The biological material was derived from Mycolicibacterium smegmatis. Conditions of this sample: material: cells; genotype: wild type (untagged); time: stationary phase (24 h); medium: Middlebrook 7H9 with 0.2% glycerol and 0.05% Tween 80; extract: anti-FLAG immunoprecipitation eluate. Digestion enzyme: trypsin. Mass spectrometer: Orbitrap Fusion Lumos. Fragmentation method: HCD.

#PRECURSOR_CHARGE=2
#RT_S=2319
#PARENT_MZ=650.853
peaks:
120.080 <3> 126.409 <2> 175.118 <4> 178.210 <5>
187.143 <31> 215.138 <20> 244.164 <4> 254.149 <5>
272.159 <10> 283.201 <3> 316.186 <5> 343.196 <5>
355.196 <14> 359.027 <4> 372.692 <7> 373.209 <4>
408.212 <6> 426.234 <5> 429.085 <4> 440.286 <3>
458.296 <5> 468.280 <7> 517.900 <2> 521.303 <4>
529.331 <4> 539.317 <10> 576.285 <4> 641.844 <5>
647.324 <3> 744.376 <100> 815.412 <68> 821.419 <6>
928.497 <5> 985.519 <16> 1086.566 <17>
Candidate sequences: {"TLTGIAPAGGWTR": "high, 99%"}
Modifications: none; Molecular formula: C58H93N17O17; Calculated mass: 1299.6935 Da; Share of listed intensity explained: 86%; Bond coverage: 8 of 12; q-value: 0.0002; Protein: Hydrolase, alpha/beta fold family protein, putative (MSMEG_1655, A0QSZ4); Measured neutral mass: 1299.691 Da
Peak assignments: y1 (175.118) | a2 (187.143) | b2 (215.138) | int. LTG-H2O (254.149) | int. LTG (272.159) | b3 (316.186) | int. TGIA (343.196) | b4-H2O (355.196) | y7(2+) (372.692) | b4 (373.209) | y8(2+) (408.212) | b5-H2O (468.280) | b6-H2O (539.317) | y5 (576.285) | p-H2O(2+) (641.844) | y6 (647.324) | y7 (744.376) | y8 (815.412) | y9 (928.497) | y10 (985.519) | y11 (1086.566)